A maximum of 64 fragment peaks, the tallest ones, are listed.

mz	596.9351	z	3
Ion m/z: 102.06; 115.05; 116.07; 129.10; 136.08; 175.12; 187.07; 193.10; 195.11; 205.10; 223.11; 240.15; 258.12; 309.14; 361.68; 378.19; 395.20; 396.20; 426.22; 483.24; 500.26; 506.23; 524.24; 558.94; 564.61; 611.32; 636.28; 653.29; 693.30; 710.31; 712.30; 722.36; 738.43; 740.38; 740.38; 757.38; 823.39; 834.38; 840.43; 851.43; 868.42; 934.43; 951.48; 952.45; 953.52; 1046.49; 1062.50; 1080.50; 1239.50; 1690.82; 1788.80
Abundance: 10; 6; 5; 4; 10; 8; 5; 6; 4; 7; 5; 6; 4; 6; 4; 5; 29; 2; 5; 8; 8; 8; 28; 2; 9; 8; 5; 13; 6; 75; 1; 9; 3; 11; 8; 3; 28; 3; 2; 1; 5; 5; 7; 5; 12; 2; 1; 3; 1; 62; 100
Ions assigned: {"175.12": "y(1) +R", "395.20": "y(3) +GY", "524.24": "y(4) +E", "653.29": "y(5) +E", "710.31": "y(6) +G", "823.39": "y(7) +L", "1080.50": "y(9) +EQ", "115.05": "b(2) +GG", "506.23": "y(4)-H2O", "934.43": "y(8)-NH3", "611.32": "b(6)-H3PO4", "740.38": "b(7)-H3PO4", "868.42": "b(8)-H3PO4", "187.07": "int GE", "102.06": "E immonium", "136.08": "Y immonium"}
Best match: GGET(+79.97)RKEQLGEEGYR
Certainty: high
Calculated mass: 1787.7840 Da; Matched intensity: 44%; Bonds covered: 8 of 14; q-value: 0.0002

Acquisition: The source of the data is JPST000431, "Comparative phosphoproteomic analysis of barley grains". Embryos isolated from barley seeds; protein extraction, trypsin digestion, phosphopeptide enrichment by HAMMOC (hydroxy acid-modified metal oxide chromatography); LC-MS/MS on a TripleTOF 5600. Peptides were produced with trypsin as the protease. For these measurements the instrument was TripleTOF 5600.